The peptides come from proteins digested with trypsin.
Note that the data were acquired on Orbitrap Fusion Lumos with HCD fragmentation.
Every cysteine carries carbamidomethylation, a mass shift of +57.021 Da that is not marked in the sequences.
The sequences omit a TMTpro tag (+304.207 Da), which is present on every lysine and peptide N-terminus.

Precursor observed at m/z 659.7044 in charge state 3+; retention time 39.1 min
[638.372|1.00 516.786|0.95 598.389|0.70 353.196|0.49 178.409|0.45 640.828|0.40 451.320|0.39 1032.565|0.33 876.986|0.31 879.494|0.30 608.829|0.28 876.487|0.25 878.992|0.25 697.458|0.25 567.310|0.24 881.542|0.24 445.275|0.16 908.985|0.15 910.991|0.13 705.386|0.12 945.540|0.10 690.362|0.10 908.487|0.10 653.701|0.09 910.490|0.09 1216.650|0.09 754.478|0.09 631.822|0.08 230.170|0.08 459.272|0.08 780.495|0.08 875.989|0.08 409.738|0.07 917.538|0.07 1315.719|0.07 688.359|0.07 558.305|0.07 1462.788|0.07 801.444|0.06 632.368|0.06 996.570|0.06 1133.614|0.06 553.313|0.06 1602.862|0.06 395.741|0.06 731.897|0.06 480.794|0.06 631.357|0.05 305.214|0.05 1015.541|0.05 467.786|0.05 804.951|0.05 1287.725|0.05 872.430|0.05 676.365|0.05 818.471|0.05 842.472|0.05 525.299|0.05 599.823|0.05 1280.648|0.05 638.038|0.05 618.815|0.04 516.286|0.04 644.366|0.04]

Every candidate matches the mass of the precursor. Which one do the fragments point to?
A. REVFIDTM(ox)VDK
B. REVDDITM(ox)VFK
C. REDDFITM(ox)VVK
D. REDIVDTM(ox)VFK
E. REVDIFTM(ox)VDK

Answer D: REDIVDTM(ox)VFK. The number of matched b and y ions is 1 for A, 11 for B, 3 for C, 17 for D and 3 for E.

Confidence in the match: 99%
Peak labels: 451.320 is y1; 598.389 is y2; 697.458 is y3; 945.540 is y5; 705.386 is b3; 353.196 is b3++; 818.471 is b4; 409.738 is b4++; 917.538 is b5; 459.272 is b5++; 1032.565 is b6; 516.786 is b6++; 1133.614 is b7; 567.310 is b7++; 1280.648 is b8; 640.828 is b8++; 690.362 is b9++; 780.495 is y4-CH4SO; 881.542 is y5-CH4SO; 996.570 is y6-CH4SO; 688.359 is b3-NH3; 801.444 is b4-NH3; 1015.541 is b6-NH3; 558.305 is b7-H2O++; 1216.650 is b8-CH4SO; 631.822 is b8-H2O++; 1315.719 is b9-CH4SO; 1462.788 is b10-CH4SO; 638.372 is p-CH4SO+++; 653.701 is p-H2O+++; 305.214 is intact tag